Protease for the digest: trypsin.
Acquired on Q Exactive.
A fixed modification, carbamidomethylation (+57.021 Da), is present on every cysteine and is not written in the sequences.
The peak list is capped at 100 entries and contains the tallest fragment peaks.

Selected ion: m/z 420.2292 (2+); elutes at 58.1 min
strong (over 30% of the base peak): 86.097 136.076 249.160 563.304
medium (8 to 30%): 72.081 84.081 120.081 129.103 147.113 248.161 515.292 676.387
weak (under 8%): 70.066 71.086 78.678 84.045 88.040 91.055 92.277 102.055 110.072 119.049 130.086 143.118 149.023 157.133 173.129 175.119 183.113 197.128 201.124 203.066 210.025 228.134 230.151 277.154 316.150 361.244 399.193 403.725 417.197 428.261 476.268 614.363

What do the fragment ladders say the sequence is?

The precursor ion at m/z 420.2292 carries charge 2+, so its neutral mass is 838.444 Da.

Take water plus a proton (19.018) as the start and read the y series from the C-terminus:
y1 147.113: +128.095 = K
y2 248.161: +101.048 = T
y3 361.244: +113.083 = L/I
y4 476.268: +115.024 = D
y5 563.304: +87.036 = S
y6 676.387: +113.083 = L/I
Taking the last y ion from MH+ leaves 163.06 = Y

YISDLTK is the matched peptide, and its calculated mass is 838.444 Da. Caveat: nothing in these steps tells L from I.

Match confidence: 99%
Fragment matches: 147.113 [y1+], 248.161 [y2+], 361.244 [y3+], 476.268 [y4+], 563.304 [y5+], 676.387 [y6+], 277.154 [b2+], 129.103 [y1-H2O+], 130.086 [y1-NH3+], 230.151 [y2-H2O+], 249.160 [a2+], 173.129 [internal IS-CO], 183.113 [internal IS-H2O], 201.124 [internal IS], 203.066 [internal SD], 316.150 [internal ISD], 417.197 [internal SDLT], 84.081 [imm. K-NH3], 86.097 [imm. L/I], 88.040 [imm. D], 136.076 [imm. Y]